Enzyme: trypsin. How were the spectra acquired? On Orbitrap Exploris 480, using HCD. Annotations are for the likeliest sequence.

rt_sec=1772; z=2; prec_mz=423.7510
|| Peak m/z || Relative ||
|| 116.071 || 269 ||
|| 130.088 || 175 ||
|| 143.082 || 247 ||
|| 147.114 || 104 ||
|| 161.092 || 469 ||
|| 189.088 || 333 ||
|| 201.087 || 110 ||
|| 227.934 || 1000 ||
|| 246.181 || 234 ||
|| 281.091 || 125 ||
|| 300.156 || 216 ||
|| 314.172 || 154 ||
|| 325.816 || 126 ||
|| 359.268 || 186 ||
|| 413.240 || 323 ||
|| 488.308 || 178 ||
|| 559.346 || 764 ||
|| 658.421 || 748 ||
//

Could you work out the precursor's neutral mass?
845.487 Da, the result of (m/z minus 1.00728) times 2.

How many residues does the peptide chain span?
Peptide length = 8 residues.

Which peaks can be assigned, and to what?
130.088  y1-NH3
147.114  y1
161.092  a2
189.088  b2
201.087  int(AQ(deam))
246.181  y2
300.156  int(VAQ(deam))
314.172  int(AQ(deam)L)
359.268  y3
413.240  int(VAQ(deam)L)
488.308  y4
559.346  y5
658.421  y6

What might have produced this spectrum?
* STVAQ(deam)LVK, probability 99%